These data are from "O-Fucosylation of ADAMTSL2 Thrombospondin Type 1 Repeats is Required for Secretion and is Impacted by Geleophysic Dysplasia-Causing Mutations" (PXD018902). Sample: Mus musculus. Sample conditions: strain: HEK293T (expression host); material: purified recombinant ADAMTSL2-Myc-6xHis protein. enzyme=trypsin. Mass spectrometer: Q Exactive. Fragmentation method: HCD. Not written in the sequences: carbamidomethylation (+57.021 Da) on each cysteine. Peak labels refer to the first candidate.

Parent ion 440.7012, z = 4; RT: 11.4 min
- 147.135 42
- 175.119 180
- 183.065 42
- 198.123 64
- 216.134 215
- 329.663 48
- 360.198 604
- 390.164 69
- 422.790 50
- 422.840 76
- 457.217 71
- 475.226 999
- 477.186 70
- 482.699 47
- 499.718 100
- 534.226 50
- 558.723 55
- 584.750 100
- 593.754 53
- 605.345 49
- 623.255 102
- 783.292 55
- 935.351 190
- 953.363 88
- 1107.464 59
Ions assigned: 175.119 (y1+ +R), 360.198 (y3+ +GQ), 475.226 (y4+ +D), 216.134 (b2+ +SK), 499.718 (b8++), 593.754 (b10++ +ST), 457.217 (y4-H2O+), 329.663 (y6-NH3++), 198.123 (b2-H2O+), 534.226 (b9-H2O++), 584.750 (b10-H2O++), 783.292 (int(PCDLHC))
Candidates, best first:
* SKPCDLHCSTVDGQR, highly likely, 90%
Modified residues: only the fixed ones | Calculated monoisotopic mass: 1758.7778 Da | Error: -1.2 ppm | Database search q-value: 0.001 | Organism: Mus musculus | Peptide ends: one end was not made by the enzyme